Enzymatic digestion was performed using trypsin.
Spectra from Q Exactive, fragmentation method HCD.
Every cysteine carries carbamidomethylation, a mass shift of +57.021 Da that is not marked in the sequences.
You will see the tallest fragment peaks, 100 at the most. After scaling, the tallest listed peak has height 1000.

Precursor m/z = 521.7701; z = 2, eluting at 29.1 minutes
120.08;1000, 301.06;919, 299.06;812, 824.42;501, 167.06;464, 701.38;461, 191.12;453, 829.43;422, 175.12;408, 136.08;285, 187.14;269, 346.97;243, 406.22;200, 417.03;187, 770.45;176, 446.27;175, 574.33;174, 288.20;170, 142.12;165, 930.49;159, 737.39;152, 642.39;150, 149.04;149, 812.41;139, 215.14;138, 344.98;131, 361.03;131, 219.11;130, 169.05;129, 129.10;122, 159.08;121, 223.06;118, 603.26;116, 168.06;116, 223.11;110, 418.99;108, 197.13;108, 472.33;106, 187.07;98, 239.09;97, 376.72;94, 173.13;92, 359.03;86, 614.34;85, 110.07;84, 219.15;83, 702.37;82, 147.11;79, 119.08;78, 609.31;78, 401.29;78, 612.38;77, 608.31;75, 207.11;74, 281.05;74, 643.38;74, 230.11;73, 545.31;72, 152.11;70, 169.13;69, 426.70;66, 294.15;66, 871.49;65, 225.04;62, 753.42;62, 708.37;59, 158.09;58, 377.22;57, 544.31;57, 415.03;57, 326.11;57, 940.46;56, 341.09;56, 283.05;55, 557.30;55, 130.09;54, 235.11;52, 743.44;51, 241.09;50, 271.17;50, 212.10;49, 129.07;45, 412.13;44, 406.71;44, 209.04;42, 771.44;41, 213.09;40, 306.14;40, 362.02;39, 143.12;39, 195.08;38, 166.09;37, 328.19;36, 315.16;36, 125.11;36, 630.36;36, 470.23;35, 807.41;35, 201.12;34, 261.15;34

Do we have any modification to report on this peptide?
Nope.

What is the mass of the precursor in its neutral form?
1041.526 Da; that is (m/z − 1.00728) times 2.

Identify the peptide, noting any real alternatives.
1) AFSYQSALR - confident, 99%

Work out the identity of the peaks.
[(175.12, "y1"), (288.20, "y2"), (446.27, "y4"), (574.33, "y5"), (737.39, "y6"), (824.42, "y7"), (219.11, "b2"), (306.14, "b3"), (158.09, "y1-NH3"), (271.17, "y2-NH3"), (557.30, "y5-NH3"), (191.12, "a2"), (120.08, "immonium F"), (136.08, "immonium Y")]

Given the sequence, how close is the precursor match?
Error +1.2 ppm vs. calculated m/z 521.7694.